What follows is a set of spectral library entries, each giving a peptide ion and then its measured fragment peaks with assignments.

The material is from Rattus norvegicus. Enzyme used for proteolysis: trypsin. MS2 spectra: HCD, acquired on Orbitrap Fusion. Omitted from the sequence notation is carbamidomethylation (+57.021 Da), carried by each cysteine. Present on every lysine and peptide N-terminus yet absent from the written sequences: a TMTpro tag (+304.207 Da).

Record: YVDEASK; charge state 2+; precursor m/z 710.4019
136.076 <5> Y immonium
171.077 <4>
173.149 <7>
173.497 <9>
173.502 <18>
175.119 <9>
175.156 <4>
178.166 <4>
179.170 <6>
196.108 <10>
201.123 <4>
210.963 <3>
216.098 <4>
224.103 <9>
230.170 <89>
232.177 <24>
233.180 <34>
240.538 <3>
248.194 <7>
278.674 <4>
287.187 <7>
294.802 <3>
295.195 <4>
304.211 <8>
304.230 <6>
305.214 <76> intact tag
315.680 <4>
322.833 <4>
323.225 <7>
336.722 <9>
348.258 <5>
350.719 <8>
351.199 <3>
361.941 <3>
364.252 <4>
375.284 <9>
377.217 <4>
388.288 <18>
392.246 <8>
396.795 <3>
403.280 <18>
405.177 <8>
411.230 <7>
416.213 <5>
433.272 <4>
440.283 <41> a1
451.320 <68> y1
468.278 <100> b1
507.274 <16>
538.352 <46> y2
554.329 <31>
567.346 <39> b2
596.339 <6>
598.388 <5>
609.389 <29> y3
630.354 <6>
635.333 <4>
648.363 <4>
655.857 <7>
669.425 <11>
669.854 <4>
678.861 <18>
682.373 <71> b3
692.434 <4>
701.396 <4> parent-H2O 2+
719.401 <6>
720.421 <6> y4-H2O
727.157 <4>
738.431 <49> y4
750.359 <18>
783.420 <12> a4
793.391 <4>
797.404 <5>
803.440 <6>
811.416 <40> b4
820.450 <8>
821.396 <6>
821.451 <10>
822.398 <11>
853.459 <31> y5
882.453 <33> b5
941.486 <5> a6
951.473 <8> b6-H2O
952.527 <27> y6
955.442 <5>
969.483 <18> b6
987.495 <6>
1030.727 <4>
1115.588 <13>
1187.623 <6>
1190.633 <16>
1241.643 <10>
1244.649 <7>
1246.658 <7>
1247.653 <10>
1258.658 <57>
1259.660 <59>
1262.669 <40>
1263.672 <67>
1264.678 <71>
Est. probability: 99%

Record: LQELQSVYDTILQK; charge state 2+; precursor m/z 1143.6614
125.579 <5>
140.150 <5>
141.147 <5>
142.166 <5>
149.444 <6>
151.638 <5>
153.995 <6>
171.559 <6>
173.150 <6>
173.498 <44>
173.503 <13>
176.771 <5>
194.297 <5>
225.668 <7>
230.170 <38>
232.177 <9>
233.180 <18>
255.842 <6>
258.108 <7> internal QE
280.976 <7>
285.172 <7>
288.874 <6>
300.256 <7>
305.214 <72> intact tag
331.253 <7>
332.422 <7>
351.288 <7>
365.277 <7>
368.739 <7>
381.801 <7>
388.288 <23>
390.304 <34> a1
390.989 <7>
418.298 <80> b1
451.320 <100> y1
493.284 <8>
502.291 <10>
546.357 <34> b2
562.352 <16> y2-NH3
579.378 <57> y2
647.404 <19> a3
675.399 <66> b3
678.613 <8>
692.462 <59> y3
738.467 <12>
757.410 <8>
760.489 <12> a4
788.483 <38> b4
805.544 <13> y4
904.609 <8>
906.594 <20> y5
916.542 <28> b5
985.559 <8> b6-H2O
1003.573 <24> b6
1021.624 <9> y6
1084.630 <30> b7-H2O
1102.643 <14> b7
1184.683 <11> y7
1185.688 <20>
1381.729 <11>
1482.785 <15>
Est. probability: 99%

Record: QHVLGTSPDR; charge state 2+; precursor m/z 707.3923
158.092 <10> y1-NH3
173.149 <5>
173.500 <22>
175.119 <100> y1
209.140 <6> internal HV-CO
213.087 <9> internal PD
230.113 <7>
230.170 <24>
232.177 <6>
233.180 <7>
237.134 <7> internal HV
248.193 <4>
273.119 <5> y2-NH3
285.669 <20>
300.119 <4> internal SPD
305.214 <30> intact tag
317.145 <4>
321.208 <4>
322.241 <6>
327.166 <10>
335.204 <15>
350.218 <6> internal HVL
370.172 <29> y3-NH3
387.199 <15> y3
388.288 <13>
391.745 <5>
405.278 <20> a1
410.272 <10>
420.241 <4>
420.257 <7> b5 2+
425.250 <14>
433.273 <66> b1
439.194 <5>
441.270 <4>
451.320 <10>
457.204 <7> y4-NH3
474.231 <9> y4
481.290 <7>
496.286 <6>
505.290 <4> b7-H2O 2+
508.777 <4>
512.273 <4>
532.261 <4>
535.802 <5>
542.337 <16> a2
546.292 <5>
564.403 <7>
570.332 <59> b2
575.278 <6> y5
584.246 <8>
595.320 <5>
620.338 <4> b9 2+
622.346 <4>
626.898 <4>
627.369 <4>
628.334 <4>
632.300 <28> y6
641.405 <15> a3
663.414 <9>
669.400 <37> b3
675.333 <6>
677.372 <4>
689.442 <4>
692.386 <7>
698.387 <12> parent-H2O 2+
698.879 <14> parent-NH3 2+
745.383 <36> y7
782.484 <22> b4
807.401 <4>
819.536 <5>
839.505 <7> b5
844.451 <24> y8
919.515 <5>
922.543 <8> b6-H2O
940.550 <5> b6
981.510 <34> y9
1079.530 <8>
1083.543 <6>
1084.545 <7>
1181.605 <5>
1182.608 <7>
1184.615 <12>
1197.612 <4>
1216.634 <4>
1222.630 <4> b9-NH3
1224.624 <4>
1235.617 <12>
1236.617 <16>
1239.658 <9> b9
1240.635 <11>
1241.633 <13>
1252.641 <40>
1253.640 <93>
1256.651 <60>
1257.655 <61>
1258.658 <82>
1281.637 <4>
1282.642 <7>
1284.647 <4>
1285.653 <5>
Est. probability: 99%